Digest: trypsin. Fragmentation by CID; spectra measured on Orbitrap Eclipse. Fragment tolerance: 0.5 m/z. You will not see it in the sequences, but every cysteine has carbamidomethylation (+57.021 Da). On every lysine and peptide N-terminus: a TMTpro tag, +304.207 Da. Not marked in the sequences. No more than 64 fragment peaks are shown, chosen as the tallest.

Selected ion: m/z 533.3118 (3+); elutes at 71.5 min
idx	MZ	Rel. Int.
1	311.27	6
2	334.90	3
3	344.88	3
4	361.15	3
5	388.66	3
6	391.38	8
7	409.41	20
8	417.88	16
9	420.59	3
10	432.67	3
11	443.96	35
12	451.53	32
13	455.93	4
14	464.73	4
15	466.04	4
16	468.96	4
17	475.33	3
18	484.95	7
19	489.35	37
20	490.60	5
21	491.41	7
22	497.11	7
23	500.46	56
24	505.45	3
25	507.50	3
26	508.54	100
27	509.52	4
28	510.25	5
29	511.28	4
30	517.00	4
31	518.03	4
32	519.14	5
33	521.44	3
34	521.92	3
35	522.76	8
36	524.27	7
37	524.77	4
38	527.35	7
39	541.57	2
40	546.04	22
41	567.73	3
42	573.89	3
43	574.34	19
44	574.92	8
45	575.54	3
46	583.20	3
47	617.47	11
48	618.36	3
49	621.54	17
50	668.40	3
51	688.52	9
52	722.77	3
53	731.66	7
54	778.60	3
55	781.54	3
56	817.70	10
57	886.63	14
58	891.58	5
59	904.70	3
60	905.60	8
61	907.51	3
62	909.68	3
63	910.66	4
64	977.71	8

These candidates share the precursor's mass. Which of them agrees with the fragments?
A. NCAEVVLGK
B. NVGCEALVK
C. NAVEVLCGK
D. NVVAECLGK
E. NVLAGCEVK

(D)
b and y ions matched to peaks: 7 for A, 4 for B, 9 for C, 14 for D and 3 for E.

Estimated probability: 99%
Peaks accounted for: b5++ at 409.41 | y1 at 451.53 | y5++ at 455.93 | b6++ at 489.35 | b2-H2O at 500.46 | y2 at 508.54 | y2 M+1 at 509.52 | b7++ at 546.04 | b8++ at 574.34 | b3 at 617.47 | b3 M+1 at 618.36 | y3 at 621.54 | b4 at 688.52 | y4 at 781.54 | b5 at 817.70 | y5 at 910.66 | b6 at 977.71